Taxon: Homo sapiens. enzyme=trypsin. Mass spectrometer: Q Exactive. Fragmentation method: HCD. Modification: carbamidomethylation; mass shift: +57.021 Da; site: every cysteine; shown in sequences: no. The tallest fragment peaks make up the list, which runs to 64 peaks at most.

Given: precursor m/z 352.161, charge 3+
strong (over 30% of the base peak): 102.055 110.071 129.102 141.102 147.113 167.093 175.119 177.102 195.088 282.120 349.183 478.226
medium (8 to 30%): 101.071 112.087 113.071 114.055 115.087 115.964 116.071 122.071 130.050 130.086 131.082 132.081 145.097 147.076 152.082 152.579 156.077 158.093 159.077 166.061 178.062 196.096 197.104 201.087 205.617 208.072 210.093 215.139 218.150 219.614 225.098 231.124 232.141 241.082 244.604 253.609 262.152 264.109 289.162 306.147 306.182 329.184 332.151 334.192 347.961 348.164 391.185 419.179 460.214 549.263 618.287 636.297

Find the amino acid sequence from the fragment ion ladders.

A neutral mass of 1053.461 Da follows from the precursor at m/z 352.161 with charge 3+.

From a start of water plus a proton (19.018), the y ions read from the C-terminal end:
y1 175.119: +156.101 = R
y2 262.152: +87.033 = S
y3 349.183: +87.031 = S
y4 478.226: +129.043 = E
y5 549.263: +71.037 = A
y6 636.297: +87.034 = S
The last y ion falls 418.17 short of MH+, which corresponds to residues not identified by this step

b ladder as read from the N-terminus, with a proton (1.007) as the base:
b2 225.098: +224.091 = tentatively H + S, order unknown
b3 282.120: +57.022 = G
b4 419.179: +137.059 = H

Sequence with mass gaps: [gap 224.091]GHSAESSR.

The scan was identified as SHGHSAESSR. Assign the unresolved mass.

Gap 224.091 -> SH (224.091)
The peptide's calculated mass is 1053.459 Da.

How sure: high, 99%
Peak annotations:
110.071  imm(H)
102.055  imm(E)
349.183  y3
478.226  y4
175.119  y1
282.120  b3
225.098  b2
158.093  y1-NH3
549.263  y5
210.093  b4++
636.297  y6
419.179  b4
244.604  b5-H2O++
253.609  b5++
460.214  y4-H2O
197.104  a2
262.152  y2
201.087  b4-H2O++
264.109  b3-H2O
112.087  imm(R-NH3)
391.185  a4
618.287  y6-H2O